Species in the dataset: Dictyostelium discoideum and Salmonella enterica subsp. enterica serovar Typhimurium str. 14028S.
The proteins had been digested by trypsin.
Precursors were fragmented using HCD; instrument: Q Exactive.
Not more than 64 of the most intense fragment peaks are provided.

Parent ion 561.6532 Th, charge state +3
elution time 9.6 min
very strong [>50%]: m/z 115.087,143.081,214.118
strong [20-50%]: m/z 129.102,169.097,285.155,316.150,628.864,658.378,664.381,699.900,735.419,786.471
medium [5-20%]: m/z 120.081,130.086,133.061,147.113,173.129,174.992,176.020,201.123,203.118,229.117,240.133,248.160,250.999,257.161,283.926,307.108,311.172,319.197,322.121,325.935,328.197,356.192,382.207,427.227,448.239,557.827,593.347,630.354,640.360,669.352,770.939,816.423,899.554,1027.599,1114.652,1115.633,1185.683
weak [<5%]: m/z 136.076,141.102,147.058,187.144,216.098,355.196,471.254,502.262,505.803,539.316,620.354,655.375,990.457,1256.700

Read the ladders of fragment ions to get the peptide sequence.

Given a precursor m/z of 561.6532 and a charge of 3+, the neutral mass equals 1681.938 Da.

y series, read from the C-terminus, beginning at water plus a proton (19.018):
y1 147.113: +128.095 = K
y2 248.160: +101.047 = T
y3 319.197: +71.037 = A
y4 448.239: +129.042 = E
y6 658.378: +210.139 = maybe L/I + P; order not shown
y7 786.471: +128.093 = K
y8 899.554: +113.083 = L/I
y10 1114.652: +215.098 = maybe N + T, or Q + S; order not shown
y11 1185.683: +71.031 = A
Remainder from the last y ion to MH+: 497.26 = residues not identified by this step

The b ions, taken from the N-terminus, build up from a proton (1.007):
b2 143.081: +142.074 = possibly A + A
b3 214.118: +71.037 = A
b4 285.155: +71.037 = A
b5 356.192: +71.037 = A
b6 427.227: +71.035 = A

The complement of y 1185.683 lies 71.04 from b 427.227: A

Partial sequence: [142.074 Da]AAAAAA[215.098 Da]LK[210.139 Da]EATK. Leu and Ile weigh the same, so both are written L.

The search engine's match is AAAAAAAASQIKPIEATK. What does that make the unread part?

- AA: calculated 142.074, observed 142.074
- SQ: calculated 215.091, observed 215.098
- PI: calculated 210.137, observed 210.139
The whole peptide comes to 1681.936 Da, against 1681.938 measured.

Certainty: high
Labelled peaks: a2 (115.087), y1-H2O (129.102), y1-NH3 (130.086), b2 (143.081), y1 (147.113), b3 (214.118), int(SQ) (216.098), y2 (248.160), a4 (257.161), b4 (285.155), y3 (319.197), a5 (328.197), b5 (356.192), b6 (427.227), y4 (448.239), y10²⁺ (557.827), y11²⁺ (593.347), y12-NH3²⁺ (620.354), y12²⁺ (628.864), y6-H2O (640.360), y13-H2O²⁺ (655.375), y6 (658.378), y13²⁺ (664.381), y14²⁺ (699.900), y15²⁺ (735.419), y16²⁺ (770.939), y7 (786.471), y8 (899.554), y10 (1114.652), y11 (1185.683)